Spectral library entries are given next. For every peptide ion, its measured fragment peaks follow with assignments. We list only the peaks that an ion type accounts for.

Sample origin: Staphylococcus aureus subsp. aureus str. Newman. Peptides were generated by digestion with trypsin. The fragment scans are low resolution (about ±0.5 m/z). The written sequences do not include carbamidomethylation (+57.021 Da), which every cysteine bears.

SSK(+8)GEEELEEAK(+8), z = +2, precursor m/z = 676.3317
226.2(10) <y_2>,
293.1(6) <b_3-H2O>,
337.2(9) <y_3-H2O>,
355.2(8) <y_3>,
484.4(9) <y_4>,
589.2(87) <y_10++>,
667.1(100) <prec-H2O++>,
726.4(11) <y_6>,
755.3(4) <b_7>,
855.5(18) <y_7>,
856.5(7) <y_7 13C>,
984.6(8) <y_8>,
997.6(8) <b_9>,
1041.6(82) <y_9>,
1042.7(18) <y_9 13C>,
1126.5(22) <b_10>,
1177.7(5) <y_10>,
1197.7(11) <b_11>
Confidence in the match: very high